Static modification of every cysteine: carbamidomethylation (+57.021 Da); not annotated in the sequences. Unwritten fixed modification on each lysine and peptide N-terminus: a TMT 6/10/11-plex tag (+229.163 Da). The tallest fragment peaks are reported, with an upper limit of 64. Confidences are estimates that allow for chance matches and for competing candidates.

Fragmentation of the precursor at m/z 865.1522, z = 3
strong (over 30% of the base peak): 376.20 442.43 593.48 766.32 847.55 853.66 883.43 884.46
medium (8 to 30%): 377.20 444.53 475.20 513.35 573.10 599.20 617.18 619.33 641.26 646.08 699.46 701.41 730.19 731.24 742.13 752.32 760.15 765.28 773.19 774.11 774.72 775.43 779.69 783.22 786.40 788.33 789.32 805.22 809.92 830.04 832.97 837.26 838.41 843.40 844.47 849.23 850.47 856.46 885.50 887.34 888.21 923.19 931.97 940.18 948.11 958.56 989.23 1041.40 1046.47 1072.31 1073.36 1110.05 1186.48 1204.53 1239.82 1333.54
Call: LNLAFVANLFNTYPCLHK, confident
Calculated monoisotopic mass: 2592.4292 Da
Error: +2.1 ppm
Matched intensity: 37%
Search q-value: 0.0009
Neutral mass: 2592.435 Da
Annotation:
- 376.20: y1
- 377.20: y1 13C
- 442.43: y5 2+
- 513.35: y2
- 593.48: b9 2+
- 641.26: b4
- 774.72: b12 2+
- 786.40: y4
- 788.33: b5
- 789.32: b5 13C
- 853.66: y12 2+
- 883.43: y5
- 884.46: y5 13C
- 887.34: b6
- 958.56: b7
- 1046.47: y6

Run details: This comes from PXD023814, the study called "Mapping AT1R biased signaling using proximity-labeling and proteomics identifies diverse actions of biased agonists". The sample was obtained from Homo sapiens. Sample details: material: cells (streptavidin-enriched proximity-labeled proteins); genotype: doxycycline-inducible AT1R-APEX overexpression; extract: biotin-streptavidin enrichment; method: TMT multiplexed labeling, Orbitrap. Proteolytic enzyme: trypsin. Fragmentation technique: CID. Fragments were measured at unit resolution, so match them within 0.5 m/z.